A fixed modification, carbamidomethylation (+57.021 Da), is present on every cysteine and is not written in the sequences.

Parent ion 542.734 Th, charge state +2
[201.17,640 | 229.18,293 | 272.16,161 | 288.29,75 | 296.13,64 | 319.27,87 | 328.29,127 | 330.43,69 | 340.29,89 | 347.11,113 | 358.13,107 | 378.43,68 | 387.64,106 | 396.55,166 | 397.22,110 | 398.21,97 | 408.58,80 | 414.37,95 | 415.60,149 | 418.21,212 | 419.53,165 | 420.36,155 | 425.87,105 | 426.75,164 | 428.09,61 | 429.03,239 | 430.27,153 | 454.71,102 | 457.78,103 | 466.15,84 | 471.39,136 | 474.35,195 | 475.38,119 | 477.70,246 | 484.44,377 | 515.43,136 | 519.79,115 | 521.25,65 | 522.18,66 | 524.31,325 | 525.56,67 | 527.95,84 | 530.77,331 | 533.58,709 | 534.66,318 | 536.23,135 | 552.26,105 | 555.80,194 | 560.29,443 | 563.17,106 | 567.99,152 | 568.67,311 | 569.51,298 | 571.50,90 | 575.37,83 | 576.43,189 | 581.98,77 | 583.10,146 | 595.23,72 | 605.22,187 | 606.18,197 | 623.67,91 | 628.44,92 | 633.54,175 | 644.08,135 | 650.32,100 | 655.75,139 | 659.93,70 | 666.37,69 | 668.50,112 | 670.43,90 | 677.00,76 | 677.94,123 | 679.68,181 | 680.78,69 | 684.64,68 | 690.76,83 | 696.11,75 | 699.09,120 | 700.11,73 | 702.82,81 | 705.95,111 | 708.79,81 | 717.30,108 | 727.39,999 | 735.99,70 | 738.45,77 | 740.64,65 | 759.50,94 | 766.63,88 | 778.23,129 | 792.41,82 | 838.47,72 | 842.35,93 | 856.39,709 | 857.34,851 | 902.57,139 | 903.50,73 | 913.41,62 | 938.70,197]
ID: DIEGGM[Oxidation]FGDK
Match probability: 0.99
PTMs: oxidation on M6
Formula: C45H69N11O18S
Calculated monoisotopic mass: 1083.4543 Da
Matched intensity: 25%
Bonds covered: 5 of 9
Order not fixed by the main ion series: D1-I2, G5-M6, G8-K10
Peak labels:
  201.17 a2
  229.18 b2
  319.27 y3
  340.29 b3-H2O
  358.13 b3
  397.22 b4-H2O
  466.15 y4
  533.58 precursor-H2O²⁺
  595.23 y5-H2O
  670.43 y6
  727.39 y7
  738.45 a7
  838.47 y8-H2O
  856.39 y8

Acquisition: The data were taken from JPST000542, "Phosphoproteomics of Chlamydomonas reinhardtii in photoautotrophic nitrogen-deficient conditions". The study asks which phosphorylation events depend on the kinase TAR1 in Chlamydomonas reinhardtii under photoautotrophic nitrogen-deficient conditions with air containing 5% CO2. Wild type, the tar1-1 mutant and a third line (C1, probably a complemented line) were sampled at 0, 0.5 and 6 h, with four replicates each, for phosphoproteomics. Experimental condition: organism: Chlamydomonas reinhardtii; material: cells; genotype: wild type; medium: photoautotrophic, nitrogen-deficient, air with 5% CO2. Proteins were subjected to digestion with trypsin. Data acquired on LTQ Orbitrap. Low-resolution MS/MS; allow 0.5 m/z on fragment masses.